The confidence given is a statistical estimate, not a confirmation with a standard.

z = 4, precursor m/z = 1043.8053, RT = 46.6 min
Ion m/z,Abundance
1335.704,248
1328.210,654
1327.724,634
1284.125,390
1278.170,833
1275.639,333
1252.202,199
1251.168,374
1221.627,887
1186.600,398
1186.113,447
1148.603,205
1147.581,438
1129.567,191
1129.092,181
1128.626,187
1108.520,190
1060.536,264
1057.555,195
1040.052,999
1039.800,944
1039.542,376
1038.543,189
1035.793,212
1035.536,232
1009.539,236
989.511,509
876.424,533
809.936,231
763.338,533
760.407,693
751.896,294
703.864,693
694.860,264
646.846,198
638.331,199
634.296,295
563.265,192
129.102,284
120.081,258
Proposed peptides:
- [Gln->pyro-Glu]-QFEFIRGPVFANIVLADEINRAP[Oxidation]AKTQSALLEAMQER 85%
- another sequence or form 15%
PTMs: cyclisation to pyroglutamate on the N-terminus and oxidation on P23
Precursor mass error: +9.5 ppm
Explained intensity: 47%
Bonds covered: 11 of 36
Source protein: ATPase associated with various cellular activities AAA_3 (Amuc_2119, B2UPQ0)
Residues: 109-145
Protein's organism: Akkermansia muciniphila
Measured neutral mass: 4171.192 Da
Order not shown by the fragments: Q1-V9, F10-A11, N12-I13, V14-N20, R21-Q27, M34-R37
What each peak is:
* 120.081 = imm. F
* 563.265 = y4
* 634.296 = y5
* 638.331 = b11++
* 751.896 = b13++
* 763.338 = y6
* 876.424 = y7
* 989.511 = y8
* 1039.542 = precursor-NH3++++
* 1039.800 = precursor-NH3++++ iso1
* 1040.052 = precursor-NH3++++ iso2
* 1057.555 = b9
* 1060.536 = y9
* 1129.092 = b20++
* 1129.567 = y10-H2O
* 1147.581 = y10
* 1186.600 = b10-H2O
* 1275.639 = b11
* 1335.704 = y24++

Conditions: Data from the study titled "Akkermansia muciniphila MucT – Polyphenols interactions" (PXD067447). Organism of origin: Akkermansia muciniphila ATCC BAA-835. Conditions of this sample: strain: MucT (ATCC BAA-835); material: cells; medium: basal medium; treatment: vehicle control; time: 21 h. Digested with trypsin. For these measurements the instrument was Orbitrap Exploris 480 and fragmentation was done by HCD.